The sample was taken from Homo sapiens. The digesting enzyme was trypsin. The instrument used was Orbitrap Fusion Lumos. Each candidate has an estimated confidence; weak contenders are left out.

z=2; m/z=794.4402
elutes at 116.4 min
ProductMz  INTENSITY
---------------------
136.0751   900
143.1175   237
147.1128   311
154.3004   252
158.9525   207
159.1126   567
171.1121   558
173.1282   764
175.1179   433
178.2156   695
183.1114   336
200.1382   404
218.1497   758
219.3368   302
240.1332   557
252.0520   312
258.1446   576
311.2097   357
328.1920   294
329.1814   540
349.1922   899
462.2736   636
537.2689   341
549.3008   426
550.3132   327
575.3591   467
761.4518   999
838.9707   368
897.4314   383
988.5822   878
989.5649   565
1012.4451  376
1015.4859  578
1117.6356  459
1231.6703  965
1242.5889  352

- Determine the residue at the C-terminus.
  K, that is, lysine.

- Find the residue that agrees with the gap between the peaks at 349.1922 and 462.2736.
  Difference 113.0814, in line with leucine or isoleucine (L/I) (residue mass 113.0841).

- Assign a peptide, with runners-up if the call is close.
  LGSVNENLSVLLMAK
Confidence: near certain, 99%

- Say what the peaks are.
  a2 143.12; y1 147.11; b2 171.11; y2-H2O 200.14; y2 218.15; b3-H2O 240.13; b3 258.14; y3 349.19; y4 462.27; y10-H2O²⁺ 550.31; y5 575.36; y7 761.45; b9-NH3 897.43; y9 988.58; y10 1117.64; y11 1231.67

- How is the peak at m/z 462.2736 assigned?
  What appears at m/z 462.2736 is y4, namely the last 4 residues (LMAK), charge 1+.

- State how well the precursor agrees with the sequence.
  The m/z should be 794.4424 in theory, so the error is -2.7 ppm.

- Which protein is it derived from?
  Mitochondrial enolase superfamily member 1 (ENOSF1, Q7L5Y1), residues 332 to 346.

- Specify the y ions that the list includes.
  y1, y2, y3, y4, y5, y7, y9, y10 and y11.